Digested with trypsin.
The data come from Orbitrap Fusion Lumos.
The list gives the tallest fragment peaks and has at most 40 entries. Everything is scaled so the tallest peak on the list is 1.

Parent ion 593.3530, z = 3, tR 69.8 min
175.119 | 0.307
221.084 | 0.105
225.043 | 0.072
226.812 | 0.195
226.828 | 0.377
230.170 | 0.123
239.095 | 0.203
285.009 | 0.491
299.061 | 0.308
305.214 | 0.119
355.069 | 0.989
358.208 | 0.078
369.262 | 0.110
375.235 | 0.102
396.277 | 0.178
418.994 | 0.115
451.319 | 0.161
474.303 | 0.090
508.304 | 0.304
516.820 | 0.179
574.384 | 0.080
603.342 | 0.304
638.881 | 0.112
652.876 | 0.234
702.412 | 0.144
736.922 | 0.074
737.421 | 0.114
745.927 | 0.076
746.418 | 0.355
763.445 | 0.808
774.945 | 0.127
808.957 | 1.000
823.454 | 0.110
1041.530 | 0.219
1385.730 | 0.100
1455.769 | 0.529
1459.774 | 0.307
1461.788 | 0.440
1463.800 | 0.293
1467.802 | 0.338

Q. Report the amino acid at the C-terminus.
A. R, that is, arginine.

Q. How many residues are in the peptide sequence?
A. It contains 9 residues.

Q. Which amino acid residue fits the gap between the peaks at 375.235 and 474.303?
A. Peak-to-peak difference 99.068; matches valine (V), residue mass 99.068.

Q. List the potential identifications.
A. (+304.21)-K(+304.21)YDW(+3.99)VVSLR
Posterior probability: 0.90

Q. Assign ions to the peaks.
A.
175.119,y1+ +R
375.235,y3+ +SL
474.303,y4+ +V
763.445,y6+ +W(+3.99)V
1041.530,y8+ +YD
369.262,b1++ +(+304.21)-K(+304.21)
508.304,b3++ +YD
603.342,b4++ +W(+3.99)
652.876,b5++ +V
702.412,b6++ +V
745.927,b7++ +S
358.208,y3-NH3+
746.418,y6-NH3+
736.922,b7-H2O++
737.421,b7-NH3++
305.214,whole tag

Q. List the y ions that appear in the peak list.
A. y1, y3, y4, y6 and y8.

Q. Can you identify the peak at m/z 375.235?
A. m/z 375.235 corresponds to y3+, i.e. the last 3 residues (SLR), charge 1+.

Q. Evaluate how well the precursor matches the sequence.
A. The calculated m/z comes out at 593.3534, for an error of -0.7 ppm.